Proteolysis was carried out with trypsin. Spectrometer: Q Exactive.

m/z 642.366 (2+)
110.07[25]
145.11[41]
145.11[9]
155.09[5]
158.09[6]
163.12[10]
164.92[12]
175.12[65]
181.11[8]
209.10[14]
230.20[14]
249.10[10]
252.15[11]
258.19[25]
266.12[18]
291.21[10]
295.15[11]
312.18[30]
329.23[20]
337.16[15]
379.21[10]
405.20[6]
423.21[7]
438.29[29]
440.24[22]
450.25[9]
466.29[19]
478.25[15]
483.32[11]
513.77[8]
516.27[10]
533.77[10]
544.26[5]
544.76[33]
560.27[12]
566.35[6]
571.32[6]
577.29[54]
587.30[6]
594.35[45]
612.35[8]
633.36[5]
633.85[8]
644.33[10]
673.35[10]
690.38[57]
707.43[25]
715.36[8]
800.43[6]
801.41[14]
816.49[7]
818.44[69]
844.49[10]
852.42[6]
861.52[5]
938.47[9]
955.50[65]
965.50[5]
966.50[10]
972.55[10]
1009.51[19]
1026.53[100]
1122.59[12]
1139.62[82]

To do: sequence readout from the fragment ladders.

The precursor is at m/z 642.366, its charge is 2+, and its neutral mass is 1282.717 Da.

Beginning at water plus a proton (19.018), read the y ions from the C-terminus:
y1 175.12: +156.10 = R
y2 312.18: +137.06 = H
y3 440.24: +128.06 = Q
y4 577.29: +137.05 = H
y5 690.38: +113.09 = L/I
y6 818.44: +128.06 = Q
y7 955.50: +137.06 = H
y8 1026.53: +71.03 = A
Interval from the last y ion to the full peptide (MH+): 257.19 = L/I with the terminal +144.10

b series, N-terminal residue first, counted from a proton (1.007):
b1 258.19: +257.18 = L/I with the terminal +144.10
b2 329.23: +71.04 = A
b3 466.29: +137.06 = H
b4 594.35: +128.06 = Q
b5 707.43: +113.08 = L/I
b6 844.49: +137.06 = H
b7 972.55: +128.06 = Q
Gap from the last b ion to MH+ - H2O: 293.16 = possibly H + R

With a calculated mass of 1282.713 Da, [+144.1021]-IAHQLHQHR is the matched peptide. The masses do not tell L from I, so that choice is not read from the ladders.

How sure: 99%
Marked peaks: 175.12 y1, 312.18 y2, 440.24 y3, 577.29 y4, 690.38 y5, 818.44 y6, 955.50 y7, 478.25 y7^2, 1026.53 y8, 513.77 y8^2, 258.19 b1, 329.23 b2, 466.29 b3, 594.35 b4, 707.43 b5, 844.49 b6, 972.55 b7, 158.09 y1-NH3, 295.15 y2-NH3, 423.21 y3-NH3, 560.27 y4-NH3, 673.35 y5-NH3, 801.41 y6-NH3, 938.47 y7-NH3, 1009.51 y8-NH3, 230.20 a1, 438.29 a3, 566.35 a4, 816.49 a6, 633.36 parent-H2O^2, 633.85 parent-NH3^2, 181.11 int AH-CO, 209.10 int AH, 266.12 int HQ, 337.16 int AHQ, 379.21 int HQL, 450.25 int AHQL, 516.27 int HQLH, 110.07 Imm-H, 145.11 intact tag